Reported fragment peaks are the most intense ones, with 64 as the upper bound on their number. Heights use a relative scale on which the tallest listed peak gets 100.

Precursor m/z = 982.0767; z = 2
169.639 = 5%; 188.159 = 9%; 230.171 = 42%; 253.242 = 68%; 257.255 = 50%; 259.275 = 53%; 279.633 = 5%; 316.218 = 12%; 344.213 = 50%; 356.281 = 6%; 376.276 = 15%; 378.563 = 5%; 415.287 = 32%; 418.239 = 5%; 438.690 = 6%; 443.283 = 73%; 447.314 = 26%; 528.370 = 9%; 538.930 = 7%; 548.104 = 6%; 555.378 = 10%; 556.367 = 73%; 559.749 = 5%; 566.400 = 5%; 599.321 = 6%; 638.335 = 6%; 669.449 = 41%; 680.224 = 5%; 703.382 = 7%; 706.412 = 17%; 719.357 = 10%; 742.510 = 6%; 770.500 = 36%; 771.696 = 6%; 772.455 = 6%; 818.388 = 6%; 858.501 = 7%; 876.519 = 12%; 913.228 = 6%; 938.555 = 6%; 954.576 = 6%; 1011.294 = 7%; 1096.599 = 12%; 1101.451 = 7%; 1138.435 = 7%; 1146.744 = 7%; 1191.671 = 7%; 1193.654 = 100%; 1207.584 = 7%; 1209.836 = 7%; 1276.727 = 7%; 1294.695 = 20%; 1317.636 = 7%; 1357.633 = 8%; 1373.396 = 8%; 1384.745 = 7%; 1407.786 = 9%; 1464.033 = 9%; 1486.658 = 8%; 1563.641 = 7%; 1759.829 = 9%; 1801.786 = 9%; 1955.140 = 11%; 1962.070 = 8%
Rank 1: [TMT6plex]-NVIITPGYGLC[Carbamidomethyl]VAK[TMT6plex]
Est. probability: 0.99
Modifications: a TMT 6/10/11-plex tag on the N-terminus, carbamidomethylation on C11 and a TMT 6/10/11-plex tag on K14
Share of listed intensity explained: 55%
Bonds covered: 10 of 13
Measured neutral mass: 1962.139 Da
Order not fixed by the main ion series: G7-Y8, G9-L10, C11-V12
Matched peaks: 1193.654 (y9), 443.283 (b2), 556.367 (b3), 344.213 (b1), 230.171 (intact tag), 669.449 (b4), 770.500 (b5), 415.287 (a2), 447.314 (y2), 1294.695 (y10), 706.412 (y4), 376.276 (y1), 1096.599 (y8), 876.519 (y6), 316.218 (a1), 528.370 (a3), 1407.786 (y11)

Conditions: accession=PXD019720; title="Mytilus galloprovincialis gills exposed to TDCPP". Organism(s): Mytilus galloprovincialis. The sample: run type: fraction series; material: gills; mixed conditions: control, solvent control (acetone) and TDCPP 10 µg/L at 7 and 28 days; extract: high pH reversed-phase peptide fraction; fraction: fraction 8. Proteins were subjected to digestion with trypsin. Mass spectrometer: LTQ Orbitrap Elite.